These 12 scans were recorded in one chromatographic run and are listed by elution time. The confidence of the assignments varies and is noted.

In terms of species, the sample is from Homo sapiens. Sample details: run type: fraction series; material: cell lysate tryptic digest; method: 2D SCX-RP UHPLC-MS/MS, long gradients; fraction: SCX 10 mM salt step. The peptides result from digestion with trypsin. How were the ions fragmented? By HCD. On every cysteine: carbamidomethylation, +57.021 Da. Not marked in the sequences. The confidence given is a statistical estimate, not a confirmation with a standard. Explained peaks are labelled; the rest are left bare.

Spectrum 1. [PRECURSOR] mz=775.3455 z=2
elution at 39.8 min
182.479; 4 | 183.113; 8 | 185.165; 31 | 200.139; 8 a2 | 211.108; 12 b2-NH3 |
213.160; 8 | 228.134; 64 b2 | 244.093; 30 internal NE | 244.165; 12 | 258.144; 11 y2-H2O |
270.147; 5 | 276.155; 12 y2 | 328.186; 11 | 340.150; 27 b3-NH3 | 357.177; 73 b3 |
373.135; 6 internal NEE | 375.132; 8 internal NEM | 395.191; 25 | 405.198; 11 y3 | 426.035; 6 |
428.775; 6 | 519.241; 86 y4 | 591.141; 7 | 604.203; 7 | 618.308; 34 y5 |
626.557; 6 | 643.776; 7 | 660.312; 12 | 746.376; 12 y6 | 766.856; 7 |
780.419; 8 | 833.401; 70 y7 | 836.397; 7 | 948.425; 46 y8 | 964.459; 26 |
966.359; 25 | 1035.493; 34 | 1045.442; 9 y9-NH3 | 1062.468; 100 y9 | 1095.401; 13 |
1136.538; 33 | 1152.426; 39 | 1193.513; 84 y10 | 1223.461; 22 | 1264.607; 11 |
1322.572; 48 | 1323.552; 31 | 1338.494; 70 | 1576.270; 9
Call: LNEMNDSQVNEEK
Certainty: almost certain
Monoisotopic mass: 1548.6726 Da | Mass error: +2.5 ppm | Cleavages seen: 10 of 12
Likely interfering peptide: LVDAGEECDCGTPK, 2+, precursor 775.83. Ions: 213.160 [b2]; 244.165 [y2]; 328.186 [b3]; 966.359 [y8]; 1152.426 [y10]; 1223.461 [y11]; 1338.494 [y12]

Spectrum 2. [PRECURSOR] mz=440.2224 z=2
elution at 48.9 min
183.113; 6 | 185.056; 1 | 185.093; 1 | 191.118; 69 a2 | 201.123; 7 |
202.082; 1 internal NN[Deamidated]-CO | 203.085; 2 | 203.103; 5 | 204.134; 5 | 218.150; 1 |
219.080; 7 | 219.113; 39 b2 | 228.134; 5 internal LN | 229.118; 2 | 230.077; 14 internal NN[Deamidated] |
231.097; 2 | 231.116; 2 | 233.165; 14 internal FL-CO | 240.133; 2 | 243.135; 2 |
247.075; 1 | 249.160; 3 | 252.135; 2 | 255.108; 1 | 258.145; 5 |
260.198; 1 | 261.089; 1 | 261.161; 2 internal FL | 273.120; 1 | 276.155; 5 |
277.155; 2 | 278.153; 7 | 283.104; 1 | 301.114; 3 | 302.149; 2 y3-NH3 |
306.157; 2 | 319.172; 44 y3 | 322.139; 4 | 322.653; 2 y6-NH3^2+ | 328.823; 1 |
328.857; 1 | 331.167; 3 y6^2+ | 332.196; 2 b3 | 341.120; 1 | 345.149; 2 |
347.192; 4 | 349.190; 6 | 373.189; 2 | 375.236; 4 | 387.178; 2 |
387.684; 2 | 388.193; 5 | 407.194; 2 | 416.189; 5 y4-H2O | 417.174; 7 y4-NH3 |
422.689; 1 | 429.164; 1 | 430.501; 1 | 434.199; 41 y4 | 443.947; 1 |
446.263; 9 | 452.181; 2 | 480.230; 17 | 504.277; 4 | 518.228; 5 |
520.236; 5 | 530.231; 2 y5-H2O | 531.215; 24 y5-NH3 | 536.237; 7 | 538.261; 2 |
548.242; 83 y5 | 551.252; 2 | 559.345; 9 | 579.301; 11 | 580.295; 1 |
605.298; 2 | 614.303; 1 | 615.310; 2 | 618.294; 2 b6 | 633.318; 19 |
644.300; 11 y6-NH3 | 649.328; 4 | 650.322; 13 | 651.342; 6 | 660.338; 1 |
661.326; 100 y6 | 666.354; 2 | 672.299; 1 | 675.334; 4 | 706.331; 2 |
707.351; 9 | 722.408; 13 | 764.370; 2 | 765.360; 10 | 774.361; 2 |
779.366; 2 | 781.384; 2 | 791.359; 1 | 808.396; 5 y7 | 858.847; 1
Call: AFLNN[Deamidated]GSR
Certainty: almost certain
Monoisotopic mass: 878.4246 Da | Mass error: +6.4 ppm | Cleavages seen: 6 of 7

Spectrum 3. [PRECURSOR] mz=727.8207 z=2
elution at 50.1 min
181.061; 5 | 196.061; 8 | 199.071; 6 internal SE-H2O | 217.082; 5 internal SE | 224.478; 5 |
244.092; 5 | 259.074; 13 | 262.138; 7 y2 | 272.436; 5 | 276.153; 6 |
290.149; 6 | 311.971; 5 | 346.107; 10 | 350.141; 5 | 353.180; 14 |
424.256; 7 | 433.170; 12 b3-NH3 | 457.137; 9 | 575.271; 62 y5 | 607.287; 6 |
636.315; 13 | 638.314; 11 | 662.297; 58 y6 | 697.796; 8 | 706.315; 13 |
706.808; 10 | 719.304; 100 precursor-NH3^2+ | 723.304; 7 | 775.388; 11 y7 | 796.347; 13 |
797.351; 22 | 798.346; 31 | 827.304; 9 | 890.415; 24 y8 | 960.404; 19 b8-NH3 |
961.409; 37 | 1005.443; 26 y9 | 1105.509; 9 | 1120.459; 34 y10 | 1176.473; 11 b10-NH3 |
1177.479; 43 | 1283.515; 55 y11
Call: [Carbamyl]-KYDDDISPSEDK
Certainty: almost certain
Monoisotopic mass: 1453.6209 Da | Mass error: +4.1 ppm | Cleavages seen: 8 of 11

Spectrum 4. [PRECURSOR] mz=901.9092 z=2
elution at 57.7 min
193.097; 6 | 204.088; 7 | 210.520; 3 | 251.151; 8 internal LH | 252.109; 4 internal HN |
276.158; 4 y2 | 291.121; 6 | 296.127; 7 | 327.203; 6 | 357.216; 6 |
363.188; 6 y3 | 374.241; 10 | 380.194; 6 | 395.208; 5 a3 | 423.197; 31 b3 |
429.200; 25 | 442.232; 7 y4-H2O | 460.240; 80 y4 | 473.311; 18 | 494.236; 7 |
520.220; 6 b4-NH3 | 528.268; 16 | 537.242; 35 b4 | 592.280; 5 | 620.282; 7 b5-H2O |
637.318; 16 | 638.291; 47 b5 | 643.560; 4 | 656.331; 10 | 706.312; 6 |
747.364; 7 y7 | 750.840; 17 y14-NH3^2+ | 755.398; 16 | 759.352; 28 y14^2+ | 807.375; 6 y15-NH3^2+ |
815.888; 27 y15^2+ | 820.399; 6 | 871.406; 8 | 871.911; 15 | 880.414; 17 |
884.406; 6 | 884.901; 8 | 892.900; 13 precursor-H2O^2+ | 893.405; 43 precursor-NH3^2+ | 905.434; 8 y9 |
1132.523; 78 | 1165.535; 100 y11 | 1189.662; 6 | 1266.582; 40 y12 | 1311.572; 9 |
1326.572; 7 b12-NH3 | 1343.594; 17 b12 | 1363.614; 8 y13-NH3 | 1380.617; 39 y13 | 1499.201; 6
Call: [Carbamyl]-ELHNTPYGTASEPSEK
Certainty: almost certain
Monoisotopic mass: 1801.8119 Da | Mass error: -4.4 ppm | Cleavages seen: 10 of 15

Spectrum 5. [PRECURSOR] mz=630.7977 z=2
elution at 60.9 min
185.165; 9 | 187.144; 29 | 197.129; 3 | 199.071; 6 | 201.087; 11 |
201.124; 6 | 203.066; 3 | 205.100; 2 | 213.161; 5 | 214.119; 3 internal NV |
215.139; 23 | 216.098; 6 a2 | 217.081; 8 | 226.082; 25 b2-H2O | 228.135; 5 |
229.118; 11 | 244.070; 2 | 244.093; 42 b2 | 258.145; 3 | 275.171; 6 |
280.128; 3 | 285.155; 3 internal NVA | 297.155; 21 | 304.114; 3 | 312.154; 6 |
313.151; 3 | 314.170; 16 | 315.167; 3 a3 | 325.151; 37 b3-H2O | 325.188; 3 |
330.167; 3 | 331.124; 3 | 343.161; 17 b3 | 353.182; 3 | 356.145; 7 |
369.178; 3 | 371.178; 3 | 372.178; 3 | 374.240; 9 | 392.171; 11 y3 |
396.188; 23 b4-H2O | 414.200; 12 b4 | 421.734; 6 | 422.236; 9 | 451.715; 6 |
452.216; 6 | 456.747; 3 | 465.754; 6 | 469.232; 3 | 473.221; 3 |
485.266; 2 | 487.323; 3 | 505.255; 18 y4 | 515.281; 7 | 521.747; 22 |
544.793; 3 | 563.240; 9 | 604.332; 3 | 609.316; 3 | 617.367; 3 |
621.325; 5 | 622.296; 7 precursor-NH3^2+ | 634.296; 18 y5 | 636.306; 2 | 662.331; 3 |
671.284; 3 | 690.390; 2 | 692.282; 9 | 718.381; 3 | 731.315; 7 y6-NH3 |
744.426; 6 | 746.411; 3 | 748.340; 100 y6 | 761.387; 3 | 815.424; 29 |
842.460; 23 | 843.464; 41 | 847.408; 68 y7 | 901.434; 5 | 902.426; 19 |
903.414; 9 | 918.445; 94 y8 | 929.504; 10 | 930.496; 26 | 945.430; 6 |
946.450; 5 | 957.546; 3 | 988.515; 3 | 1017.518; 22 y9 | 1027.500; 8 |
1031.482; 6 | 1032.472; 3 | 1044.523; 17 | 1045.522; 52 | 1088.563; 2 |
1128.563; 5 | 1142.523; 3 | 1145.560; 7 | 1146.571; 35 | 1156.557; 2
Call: Q[Deamidated]NVAVNELCGR
Certainty: highly likely
Monoisotopic mass: 1259.5928 Da | Mass error: -9.5 ppm | Cleavages seen: 7 of 10

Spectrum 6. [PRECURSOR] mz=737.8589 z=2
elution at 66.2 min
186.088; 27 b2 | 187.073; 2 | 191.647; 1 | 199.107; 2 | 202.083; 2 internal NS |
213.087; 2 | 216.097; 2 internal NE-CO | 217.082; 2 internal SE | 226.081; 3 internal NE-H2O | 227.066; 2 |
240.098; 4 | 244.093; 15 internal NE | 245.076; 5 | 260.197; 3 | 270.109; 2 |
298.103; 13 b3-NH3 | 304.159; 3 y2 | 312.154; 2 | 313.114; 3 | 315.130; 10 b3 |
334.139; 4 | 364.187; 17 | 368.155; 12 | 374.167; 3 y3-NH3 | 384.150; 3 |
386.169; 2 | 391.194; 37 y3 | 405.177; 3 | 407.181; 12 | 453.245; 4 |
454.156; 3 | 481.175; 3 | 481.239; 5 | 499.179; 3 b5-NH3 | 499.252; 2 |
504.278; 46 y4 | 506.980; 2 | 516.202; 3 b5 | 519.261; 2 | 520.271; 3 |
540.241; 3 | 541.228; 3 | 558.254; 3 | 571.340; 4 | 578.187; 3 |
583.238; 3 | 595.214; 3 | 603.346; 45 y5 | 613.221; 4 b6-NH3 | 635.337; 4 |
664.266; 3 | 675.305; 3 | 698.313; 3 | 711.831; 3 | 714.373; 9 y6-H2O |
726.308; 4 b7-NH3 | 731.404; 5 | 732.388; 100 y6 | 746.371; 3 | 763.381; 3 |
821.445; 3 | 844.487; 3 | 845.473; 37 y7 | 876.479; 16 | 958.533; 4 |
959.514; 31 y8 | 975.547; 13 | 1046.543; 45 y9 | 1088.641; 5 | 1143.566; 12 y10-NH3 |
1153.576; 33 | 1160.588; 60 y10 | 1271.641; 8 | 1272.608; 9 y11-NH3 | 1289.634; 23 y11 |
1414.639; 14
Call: ANENSNIQ[Deamidated]VLSER
Certainty: highly likely
Monoisotopic mass: 1473.7060 Da | Mass error: -1.8 ppm | Cleavages seen: 10 of 12

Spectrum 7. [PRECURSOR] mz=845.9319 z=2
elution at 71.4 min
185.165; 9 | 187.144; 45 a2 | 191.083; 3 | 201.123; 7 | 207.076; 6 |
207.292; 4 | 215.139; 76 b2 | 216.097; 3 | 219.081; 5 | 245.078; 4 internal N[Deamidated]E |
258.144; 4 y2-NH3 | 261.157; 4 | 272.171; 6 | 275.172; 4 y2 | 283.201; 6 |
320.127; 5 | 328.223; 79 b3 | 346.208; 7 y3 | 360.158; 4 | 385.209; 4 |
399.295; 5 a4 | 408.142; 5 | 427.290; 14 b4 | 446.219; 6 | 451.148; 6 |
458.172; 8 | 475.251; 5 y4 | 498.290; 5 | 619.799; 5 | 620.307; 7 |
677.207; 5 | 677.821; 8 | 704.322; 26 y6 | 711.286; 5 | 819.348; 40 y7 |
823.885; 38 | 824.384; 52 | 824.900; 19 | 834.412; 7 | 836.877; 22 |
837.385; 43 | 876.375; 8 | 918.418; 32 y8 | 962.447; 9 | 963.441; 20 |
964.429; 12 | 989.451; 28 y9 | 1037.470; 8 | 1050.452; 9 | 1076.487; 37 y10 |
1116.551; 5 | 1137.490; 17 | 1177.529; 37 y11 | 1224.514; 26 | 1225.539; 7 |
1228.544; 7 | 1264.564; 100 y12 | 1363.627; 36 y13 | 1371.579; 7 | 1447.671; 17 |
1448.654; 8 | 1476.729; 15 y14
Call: TLLVSTSAVDNN[Deamidated]EAQK
Certainty: more likely than not
Not ruled out: TLLVSTSAVDN[Deamidated]NEAQK [less likely]

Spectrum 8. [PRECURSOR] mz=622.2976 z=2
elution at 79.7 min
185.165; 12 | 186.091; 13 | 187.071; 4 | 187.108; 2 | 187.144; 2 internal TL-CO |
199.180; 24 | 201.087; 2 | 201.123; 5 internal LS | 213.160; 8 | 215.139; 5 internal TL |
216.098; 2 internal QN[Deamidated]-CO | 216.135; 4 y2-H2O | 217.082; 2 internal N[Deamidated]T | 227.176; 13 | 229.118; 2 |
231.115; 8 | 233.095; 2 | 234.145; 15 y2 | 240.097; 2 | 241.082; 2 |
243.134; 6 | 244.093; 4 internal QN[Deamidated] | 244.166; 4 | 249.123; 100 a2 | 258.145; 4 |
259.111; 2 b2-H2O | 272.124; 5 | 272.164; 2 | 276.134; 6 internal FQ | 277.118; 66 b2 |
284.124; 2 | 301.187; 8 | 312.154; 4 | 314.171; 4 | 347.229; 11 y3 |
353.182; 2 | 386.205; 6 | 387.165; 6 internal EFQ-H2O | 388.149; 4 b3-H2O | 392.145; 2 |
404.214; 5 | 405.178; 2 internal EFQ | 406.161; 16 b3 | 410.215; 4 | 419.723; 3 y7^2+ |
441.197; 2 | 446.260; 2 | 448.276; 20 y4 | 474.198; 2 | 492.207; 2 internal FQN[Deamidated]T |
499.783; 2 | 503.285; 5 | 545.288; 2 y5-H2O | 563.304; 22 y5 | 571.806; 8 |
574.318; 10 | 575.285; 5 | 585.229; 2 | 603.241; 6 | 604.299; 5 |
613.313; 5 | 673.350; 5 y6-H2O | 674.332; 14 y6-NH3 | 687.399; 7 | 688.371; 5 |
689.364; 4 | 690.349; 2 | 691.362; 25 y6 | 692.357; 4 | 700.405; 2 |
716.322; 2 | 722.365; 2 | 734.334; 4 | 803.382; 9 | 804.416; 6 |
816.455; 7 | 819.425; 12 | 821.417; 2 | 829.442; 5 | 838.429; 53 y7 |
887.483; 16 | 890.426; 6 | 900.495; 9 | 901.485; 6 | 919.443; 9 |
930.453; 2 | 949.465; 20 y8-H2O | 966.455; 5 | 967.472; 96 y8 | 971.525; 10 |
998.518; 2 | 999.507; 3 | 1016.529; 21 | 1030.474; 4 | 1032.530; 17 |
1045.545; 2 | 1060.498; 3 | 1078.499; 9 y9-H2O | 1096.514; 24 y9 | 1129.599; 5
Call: FEEFQN[Deamidated]TLSK
Certainty: almost certain
Monoisotopic mass: 1242.5768 Da | Mass error: +3.1 ppm | Cleavages seen: 8 of 9

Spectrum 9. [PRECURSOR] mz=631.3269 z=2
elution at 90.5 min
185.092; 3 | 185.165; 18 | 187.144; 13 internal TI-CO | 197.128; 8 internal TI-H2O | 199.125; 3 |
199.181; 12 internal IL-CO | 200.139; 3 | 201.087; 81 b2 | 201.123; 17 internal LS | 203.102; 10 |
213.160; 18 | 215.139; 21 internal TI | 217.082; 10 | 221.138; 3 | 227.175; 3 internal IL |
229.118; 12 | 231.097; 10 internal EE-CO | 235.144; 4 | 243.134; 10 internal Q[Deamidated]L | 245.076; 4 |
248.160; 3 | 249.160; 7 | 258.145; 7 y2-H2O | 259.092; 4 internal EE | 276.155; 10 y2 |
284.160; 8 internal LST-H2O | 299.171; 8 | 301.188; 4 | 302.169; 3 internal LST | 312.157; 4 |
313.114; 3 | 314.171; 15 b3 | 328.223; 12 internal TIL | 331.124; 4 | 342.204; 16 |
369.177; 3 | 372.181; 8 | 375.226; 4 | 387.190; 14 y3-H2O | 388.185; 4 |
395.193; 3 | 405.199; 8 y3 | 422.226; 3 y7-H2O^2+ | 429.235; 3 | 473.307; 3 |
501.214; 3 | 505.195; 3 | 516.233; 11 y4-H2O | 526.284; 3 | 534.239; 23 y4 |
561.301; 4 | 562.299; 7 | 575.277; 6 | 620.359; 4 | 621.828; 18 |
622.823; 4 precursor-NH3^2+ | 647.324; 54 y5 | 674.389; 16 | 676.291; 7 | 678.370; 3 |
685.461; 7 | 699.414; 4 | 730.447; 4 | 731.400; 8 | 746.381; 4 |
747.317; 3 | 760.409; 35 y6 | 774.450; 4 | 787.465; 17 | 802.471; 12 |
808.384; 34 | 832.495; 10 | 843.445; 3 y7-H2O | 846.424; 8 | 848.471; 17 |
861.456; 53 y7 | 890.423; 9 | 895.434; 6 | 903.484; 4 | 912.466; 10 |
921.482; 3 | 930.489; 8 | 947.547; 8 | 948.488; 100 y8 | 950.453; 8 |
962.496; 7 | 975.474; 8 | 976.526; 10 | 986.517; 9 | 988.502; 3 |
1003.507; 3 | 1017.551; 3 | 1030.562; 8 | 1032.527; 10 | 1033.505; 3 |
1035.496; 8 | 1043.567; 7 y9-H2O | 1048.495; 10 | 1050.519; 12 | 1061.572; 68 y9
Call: AQ[Deamidated]LSTILEEEK
Certainty: almost certain
Monoisotopic mass: 1260.6449 Da | Mass error: -4.5 ppm | Cleavages seen: 8 of 10

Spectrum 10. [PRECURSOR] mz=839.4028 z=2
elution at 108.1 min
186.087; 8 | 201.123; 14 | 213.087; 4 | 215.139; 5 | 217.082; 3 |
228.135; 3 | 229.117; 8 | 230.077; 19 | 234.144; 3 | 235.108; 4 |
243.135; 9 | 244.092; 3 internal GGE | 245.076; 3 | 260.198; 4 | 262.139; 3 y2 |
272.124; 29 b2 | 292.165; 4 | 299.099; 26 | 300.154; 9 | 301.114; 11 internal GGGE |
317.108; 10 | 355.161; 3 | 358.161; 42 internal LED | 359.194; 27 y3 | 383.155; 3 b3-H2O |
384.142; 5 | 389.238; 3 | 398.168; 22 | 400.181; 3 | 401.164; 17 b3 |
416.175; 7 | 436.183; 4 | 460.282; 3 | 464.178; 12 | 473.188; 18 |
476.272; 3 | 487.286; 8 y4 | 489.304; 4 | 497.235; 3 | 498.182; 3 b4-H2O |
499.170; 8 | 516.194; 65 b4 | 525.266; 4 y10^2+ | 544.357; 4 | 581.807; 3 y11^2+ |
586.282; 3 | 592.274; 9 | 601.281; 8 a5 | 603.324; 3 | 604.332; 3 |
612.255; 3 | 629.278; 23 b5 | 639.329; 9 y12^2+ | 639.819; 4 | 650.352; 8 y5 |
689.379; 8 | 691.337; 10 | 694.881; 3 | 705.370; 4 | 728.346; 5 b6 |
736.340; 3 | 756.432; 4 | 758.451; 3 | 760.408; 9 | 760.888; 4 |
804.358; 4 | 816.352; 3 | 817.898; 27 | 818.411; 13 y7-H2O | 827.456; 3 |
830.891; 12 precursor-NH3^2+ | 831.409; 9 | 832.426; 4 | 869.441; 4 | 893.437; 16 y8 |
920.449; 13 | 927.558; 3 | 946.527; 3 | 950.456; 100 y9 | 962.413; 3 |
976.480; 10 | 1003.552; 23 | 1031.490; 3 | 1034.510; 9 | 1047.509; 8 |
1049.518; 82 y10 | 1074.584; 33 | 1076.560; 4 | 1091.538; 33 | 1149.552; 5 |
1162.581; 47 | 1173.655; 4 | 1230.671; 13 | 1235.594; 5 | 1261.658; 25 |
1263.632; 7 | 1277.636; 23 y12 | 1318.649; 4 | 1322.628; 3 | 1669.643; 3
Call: [Carbamyl]-DLEDIVGGGEYKPDK
Certainty: almost certain
Monoisotopic mass: 1676.7893 Da | Mass error: +1.0 ppm | Cleavages seen: 10 of 14

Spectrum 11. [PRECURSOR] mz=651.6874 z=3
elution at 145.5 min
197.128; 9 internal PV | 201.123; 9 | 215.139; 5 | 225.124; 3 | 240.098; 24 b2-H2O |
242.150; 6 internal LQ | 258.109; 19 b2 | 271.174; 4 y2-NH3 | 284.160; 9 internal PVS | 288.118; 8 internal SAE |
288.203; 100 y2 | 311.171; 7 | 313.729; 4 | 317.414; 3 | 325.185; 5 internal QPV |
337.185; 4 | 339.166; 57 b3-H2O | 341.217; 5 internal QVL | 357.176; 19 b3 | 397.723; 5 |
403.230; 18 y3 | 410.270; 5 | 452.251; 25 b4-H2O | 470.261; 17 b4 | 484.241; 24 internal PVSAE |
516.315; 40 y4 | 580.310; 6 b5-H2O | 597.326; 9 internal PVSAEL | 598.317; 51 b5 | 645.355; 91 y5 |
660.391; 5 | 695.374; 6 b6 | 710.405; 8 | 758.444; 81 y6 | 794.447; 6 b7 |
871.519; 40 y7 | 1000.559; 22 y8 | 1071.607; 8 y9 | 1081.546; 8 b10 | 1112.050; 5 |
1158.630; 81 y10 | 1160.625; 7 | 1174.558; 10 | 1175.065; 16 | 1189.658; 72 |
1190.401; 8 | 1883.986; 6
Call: EQVLQPVSAELLELDIR isolated at M+1
Certainty: highly likely
Monoisotopic mass: 1951.0626 Da | Cleavages seen: 14 of 16

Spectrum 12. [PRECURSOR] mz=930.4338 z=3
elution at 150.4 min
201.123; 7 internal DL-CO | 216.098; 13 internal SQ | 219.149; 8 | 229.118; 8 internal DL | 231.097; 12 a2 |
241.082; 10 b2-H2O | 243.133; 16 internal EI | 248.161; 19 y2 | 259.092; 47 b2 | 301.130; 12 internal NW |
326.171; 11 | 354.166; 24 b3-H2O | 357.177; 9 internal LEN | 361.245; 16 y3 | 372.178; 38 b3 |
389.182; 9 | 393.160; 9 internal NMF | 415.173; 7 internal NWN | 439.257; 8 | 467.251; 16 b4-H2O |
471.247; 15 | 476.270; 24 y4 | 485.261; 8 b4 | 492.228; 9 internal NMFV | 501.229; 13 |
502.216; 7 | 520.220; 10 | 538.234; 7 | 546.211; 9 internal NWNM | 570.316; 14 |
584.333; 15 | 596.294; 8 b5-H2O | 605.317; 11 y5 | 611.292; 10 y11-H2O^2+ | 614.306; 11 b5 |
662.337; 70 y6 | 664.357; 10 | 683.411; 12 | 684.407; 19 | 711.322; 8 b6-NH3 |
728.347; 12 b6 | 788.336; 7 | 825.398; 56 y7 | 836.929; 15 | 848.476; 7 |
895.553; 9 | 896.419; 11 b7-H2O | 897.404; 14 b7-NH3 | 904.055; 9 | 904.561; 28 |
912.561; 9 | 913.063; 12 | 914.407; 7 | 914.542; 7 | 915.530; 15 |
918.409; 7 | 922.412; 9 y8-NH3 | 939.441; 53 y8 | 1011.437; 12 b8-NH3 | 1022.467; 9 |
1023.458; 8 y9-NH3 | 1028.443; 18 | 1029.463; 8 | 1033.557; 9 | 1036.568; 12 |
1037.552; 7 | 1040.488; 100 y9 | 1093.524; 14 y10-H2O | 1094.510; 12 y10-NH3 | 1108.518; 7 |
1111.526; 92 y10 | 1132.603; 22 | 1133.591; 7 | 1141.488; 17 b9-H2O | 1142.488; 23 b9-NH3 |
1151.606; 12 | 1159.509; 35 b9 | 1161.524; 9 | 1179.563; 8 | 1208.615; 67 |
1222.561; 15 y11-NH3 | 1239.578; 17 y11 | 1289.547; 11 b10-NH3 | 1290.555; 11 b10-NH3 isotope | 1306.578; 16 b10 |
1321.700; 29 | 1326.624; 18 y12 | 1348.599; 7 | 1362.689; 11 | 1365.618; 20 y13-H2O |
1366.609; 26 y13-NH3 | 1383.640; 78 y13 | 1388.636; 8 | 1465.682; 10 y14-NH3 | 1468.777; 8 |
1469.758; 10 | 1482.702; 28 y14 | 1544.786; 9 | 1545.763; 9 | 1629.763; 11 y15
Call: EEILENWNMFVGSQATNYGEDLTK isolated at M+1
Certainty: highly likely
Monoisotopic mass: 2787.2698 Da | Cleavages seen: 19 of 23